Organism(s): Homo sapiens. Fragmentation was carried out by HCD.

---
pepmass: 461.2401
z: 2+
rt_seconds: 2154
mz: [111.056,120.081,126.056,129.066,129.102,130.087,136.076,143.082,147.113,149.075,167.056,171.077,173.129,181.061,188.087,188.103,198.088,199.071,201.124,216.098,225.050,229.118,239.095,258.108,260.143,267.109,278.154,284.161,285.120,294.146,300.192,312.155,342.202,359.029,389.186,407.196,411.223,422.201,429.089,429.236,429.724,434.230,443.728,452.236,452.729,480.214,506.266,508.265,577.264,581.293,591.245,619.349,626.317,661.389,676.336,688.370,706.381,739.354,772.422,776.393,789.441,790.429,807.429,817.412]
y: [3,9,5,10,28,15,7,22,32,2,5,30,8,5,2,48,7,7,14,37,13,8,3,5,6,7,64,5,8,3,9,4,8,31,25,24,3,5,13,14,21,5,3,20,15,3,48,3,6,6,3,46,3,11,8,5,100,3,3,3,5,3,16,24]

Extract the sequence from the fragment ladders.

The neutral mass of the precursor (m/z 461.2401, 2+) is 920.466 Da.

y fragments, read from the C-terminus, starting with one water and one proton (19.018):
y1 147.113: +128.095 = K
y2 278.154: +131.041 = M
y3 407.196: +129.042 = E
y4 506.266: +99.070 = V
y5 619.349: +113.083 = L/I
y6 706.381: +87.032 = S
y7 807.429: +101.048 = T
Mass difference, last y ion to MH+: 114.04 = N

Spectrum assigned to NTSLVEMK (calc. 920.464 Da). The ladders do not distinguish L from I.

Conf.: 99%
Peak assignments: 129.102 y1-H2O; 130.087 y1-NH3; 147.113 y1; 173.129 internal-SL-CO; 188.103 a2; 198.088 b2-H2O; 199.071 b2-NH3; 201.124 internal-SL; 216.098 b2; 229.118 internal-VE; 260.143 y2-H2O; 278.154 y2; 285.120 b3-H2O; 300.192 internal-SLV; 342.202 internal-LVE; 389.186 y3-H2O; 407.196 y3; 429.236 internal-SLVE; 452.236 prec-H2O^2; 452.729 prec-NH3^2; 506.266 y4; 619.349 y5; 626.317 b6-H2O; 688.370 y6-H2O; 706.381 y6; 807.429 y7